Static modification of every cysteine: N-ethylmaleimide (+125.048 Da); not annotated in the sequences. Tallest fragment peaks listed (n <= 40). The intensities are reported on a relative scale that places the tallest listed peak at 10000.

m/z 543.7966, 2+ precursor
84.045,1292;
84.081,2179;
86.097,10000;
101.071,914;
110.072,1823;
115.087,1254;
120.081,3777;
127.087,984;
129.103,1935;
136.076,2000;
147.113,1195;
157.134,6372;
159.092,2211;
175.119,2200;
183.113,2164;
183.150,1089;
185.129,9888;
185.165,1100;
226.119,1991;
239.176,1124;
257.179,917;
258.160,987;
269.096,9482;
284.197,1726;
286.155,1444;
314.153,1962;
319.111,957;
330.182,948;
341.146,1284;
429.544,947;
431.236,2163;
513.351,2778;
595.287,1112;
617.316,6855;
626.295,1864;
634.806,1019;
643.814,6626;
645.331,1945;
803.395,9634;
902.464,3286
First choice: ALVWWQQR (confident, 99%)
Modified residues: none
Chemical formula: C52H75N15O11
Calculated monoisotopic mass: 1085.5770 Da
Matched intensity: 52%
Species: Drosophila melanogaster
Measured neutral mass: 1085.579 Da
Residues whose order the peaks leave open: A1-L2
Peak annotations:
* 84.045 = Imm-Q-17
* 86.097 = Imm-L/I
* 101.071 = Imm-Q
* 157.134 = a2
* 159.092 = Imm-W
* 175.119 = y1
* 185.129 = b2
* 258.160 = VW-28 internal
* 284.197 = b3
* 286.155 = VW internal
* 431.236 = y3
* 617.316 = y4
* 803.395 = y5
* 902.464 = y6

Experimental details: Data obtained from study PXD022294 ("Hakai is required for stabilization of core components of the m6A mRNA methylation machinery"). Sample: Drosophila melanogaster. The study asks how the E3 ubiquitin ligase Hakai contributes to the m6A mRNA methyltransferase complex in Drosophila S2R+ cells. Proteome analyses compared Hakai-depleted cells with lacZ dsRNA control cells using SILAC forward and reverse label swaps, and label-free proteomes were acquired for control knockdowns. Sample conditions: strain: S2R+; material: cells; genotype: control knockdown (lacZ dsRNA). Digestion enzyme: trypsin. Instrument: Q Exactive Plus, HCD.